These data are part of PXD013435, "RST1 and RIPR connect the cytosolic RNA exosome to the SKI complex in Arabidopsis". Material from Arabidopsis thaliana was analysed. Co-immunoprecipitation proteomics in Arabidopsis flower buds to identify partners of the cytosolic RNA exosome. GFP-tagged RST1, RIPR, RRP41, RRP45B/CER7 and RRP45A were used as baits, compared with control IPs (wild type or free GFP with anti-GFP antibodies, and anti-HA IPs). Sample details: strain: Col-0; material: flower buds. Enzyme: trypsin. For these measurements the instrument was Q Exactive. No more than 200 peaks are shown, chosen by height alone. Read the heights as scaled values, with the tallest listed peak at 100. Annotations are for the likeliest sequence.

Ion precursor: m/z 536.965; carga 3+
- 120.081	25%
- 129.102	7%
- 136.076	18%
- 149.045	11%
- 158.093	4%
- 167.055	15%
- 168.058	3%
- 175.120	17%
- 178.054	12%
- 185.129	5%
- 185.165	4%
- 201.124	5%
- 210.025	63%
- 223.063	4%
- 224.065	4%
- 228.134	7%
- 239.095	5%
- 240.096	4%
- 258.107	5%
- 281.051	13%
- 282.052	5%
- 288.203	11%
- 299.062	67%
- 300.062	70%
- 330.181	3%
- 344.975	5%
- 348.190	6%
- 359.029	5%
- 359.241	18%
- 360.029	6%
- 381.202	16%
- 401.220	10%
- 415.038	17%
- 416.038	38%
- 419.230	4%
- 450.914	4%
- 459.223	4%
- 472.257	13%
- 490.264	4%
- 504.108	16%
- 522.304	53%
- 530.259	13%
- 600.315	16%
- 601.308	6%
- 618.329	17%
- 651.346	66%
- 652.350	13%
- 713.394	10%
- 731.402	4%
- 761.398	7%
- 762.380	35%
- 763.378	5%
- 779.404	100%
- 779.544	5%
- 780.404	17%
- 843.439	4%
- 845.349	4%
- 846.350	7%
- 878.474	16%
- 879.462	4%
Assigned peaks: 175.120 is y1 +R; 288.203 is y2 +L; 359.241 is y3 +A; 522.304 is y4 +Y; 651.346 is y5 +E; 779.404 is y6 +Q; 878.474 is y7 +V; 618.329 is b6; 731.402 is b7 +L; 158.093 is y1-NH3; 761.398 is y6-H2O; 762.380 is y6-NH3; 381.202 is y6-H2O++; 459.223 is b4-NH3; 530.259 is b5-NH3; 600.315 is b6-H2O; 713.394 is b7-H2O; 185.129 is internal AL; 201.124 is internal SL; 228.134 is internal VQ; 240.096 is internal QE-H2O; 258.107 is internal QE; 330.181 is internal SLF-H2O; 348.190 is internal SLF; 419.230 is internal SLFA; 120.081 is imm(F); 136.076 is imm(Y); 652.350 is y5 M+1; 763.378 is y6-NH3 M+1; 780.404 is y6 M+1
Top candidate: QSLFAALVQEYALR (0.99)
Mods: none
Formula: C74H117N19O21
Bonds covered: 8 of 13
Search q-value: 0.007